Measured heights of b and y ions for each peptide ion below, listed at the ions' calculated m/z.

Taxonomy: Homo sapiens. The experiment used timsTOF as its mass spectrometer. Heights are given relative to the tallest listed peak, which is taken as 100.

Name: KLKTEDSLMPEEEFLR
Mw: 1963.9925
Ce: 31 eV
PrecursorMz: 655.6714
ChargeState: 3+
moz: [435.271,458.261,460.230,523.781,693.357,715.398,802.430,822.399,915.515,919.452,1046.555,1050.492]
height: [19,12,100,19,47,35,21,25,46,93,30,21]
annotation: ["y3","b8^2","y7^2","b9^2","y5","b6","b7","y6","b8","y7","b9","y8"]

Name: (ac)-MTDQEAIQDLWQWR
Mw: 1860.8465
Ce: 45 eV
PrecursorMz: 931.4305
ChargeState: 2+
moz: [275.106,361.198,390.133,489.257,518.192,647.234,675.336,718.271,788.420,831.355,903.447,959.414,1031.506,1074.441,1144.590,1187.525,1215.627,1344.670,1472.728]
height: [5,35,28,49,100,60,56,28,78,28,54,72,40,32,49,35,29,31,50]
annotation: ["b2","y2","b3","y3","b4","b5","y4","b6","y5","b7","y6","b8","y7","b9","y8","b10","y9","y10","y11"]

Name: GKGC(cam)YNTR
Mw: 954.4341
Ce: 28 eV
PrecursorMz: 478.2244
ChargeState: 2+
moz: [186.124,390.210,553.273,566.239,713.304,770.325]
height: [47,49,49,52,58,100]
annotation: ["b2","y3","y4","b5","y5","y6"]

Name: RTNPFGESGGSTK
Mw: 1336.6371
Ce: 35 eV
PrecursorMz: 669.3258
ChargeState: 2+
moz: [248.160,335.193,372.199,673.342,802.384,889.416,946.438,966.453,1003.459,1191.539]
height: [64,75,70,50,29,100,30,47,66,28]
annotation: ["y2","y3","b3","b6","b7","b8","b9","y10","b10","b12"]

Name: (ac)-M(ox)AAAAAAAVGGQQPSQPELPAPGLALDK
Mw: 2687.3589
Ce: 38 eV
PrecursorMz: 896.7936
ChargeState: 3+
moz: [474.202,545.239,952.000,1072.571,1214.645]
height: [62,69,88,100,38]
annotation: ["b5","b6","y19^2","y22^2","y26^2"]

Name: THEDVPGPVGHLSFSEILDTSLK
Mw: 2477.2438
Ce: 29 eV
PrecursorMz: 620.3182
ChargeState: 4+
moz: [448.277,483.183,563.304,582.252,676.388,736.326,737.360,780.876,789.472,845.397,901.939,949.007,1126.528]
height: [80,49,53,78,28,16,79,100,86,51,50,32,53]
annotation: ["y4","b4","y5","b5","y6","b7","b14^2","b15^2","y7","b16^2","b17^2","y18^2","b11"]

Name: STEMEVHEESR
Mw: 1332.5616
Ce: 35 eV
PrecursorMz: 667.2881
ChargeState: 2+
moz: [318.130,520.236,657.295,677.281,756.363,885.406,1016.447,1072.425,1145.489]
height: [47,65,100,51,48,33,26,33,39]
annotation: ["b3","y4","y5","b6","y6","y7","y8","b9","y9"]

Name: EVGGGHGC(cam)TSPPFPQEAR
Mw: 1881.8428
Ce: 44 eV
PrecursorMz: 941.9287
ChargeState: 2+
moz: [400.183,537.242,594.263,600.310,754.294,855.341,941.484,942.373,1028.516,1289.594,1346.616]
height: [100,56,61,75,79,10,53,57,76,15,55]
annotation: ["b5","b6","b7","y5","b8","b9","y8","b10","y9","y11","y12"]

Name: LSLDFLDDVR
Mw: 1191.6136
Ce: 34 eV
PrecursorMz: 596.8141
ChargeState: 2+
moz: [175.119,274.187,389.214,429.234,504.241,576.303,617.325,689.387,764.394,879.421,992.505,1079.537]
height: [7,35,37,61,38,26,100,53,95,64,65,43]
annotation: ["y1","y2","y3","b4","y4","b5","y5","b6","y6","y7","y8","y9"]

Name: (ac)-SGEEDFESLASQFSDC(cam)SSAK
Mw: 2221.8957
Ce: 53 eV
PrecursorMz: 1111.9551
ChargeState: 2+
moz: [392.214,552.245,667.272,754.304,901.372,1029.431,1107.448,1116.463,1187.500,1300.584,1387.616]
height: [73,48,50,19,65,43,31,85,100,9,34]
annotation: ["y4","y5","y6","y7","y8","y9","b10","y10","y11","y12","y13"]

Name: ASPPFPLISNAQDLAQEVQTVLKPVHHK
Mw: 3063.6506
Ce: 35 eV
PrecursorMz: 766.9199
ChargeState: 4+
moz: [500.250,593.856,597.303,617.352,643.391,707.912,710.387,745.447,771.941,807.460,823.471,858.531,864.002,910.503,921.515,985.545,1058.647,1121.601,1178.143]
height: [58,100,62,47,79,82,57,49,63,87,59,36,57,48,44,50,50,56,55]
annotation: ["b5","y10^2","b6","y5","y11^2","y12^2","b7","y6","y13^2","y14^2","b8","y7","y15^2","b9","y16^2","y17^2","y9","y20^2","y21^2"]

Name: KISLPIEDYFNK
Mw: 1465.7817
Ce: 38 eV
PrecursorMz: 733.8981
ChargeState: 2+
moz: [242.186,261.156,442.302,539.355,571.287,652.439,686.314,815.357,896.509,928.441,1025.494,1225.610,1338.694]
height: [93,38,43,48,37,42,25,47,60,39,100,43,18]
annotation: ["b2","y2","b4","b5","y4","b6","y5","y6","b8","y7","y8","y10","y11"]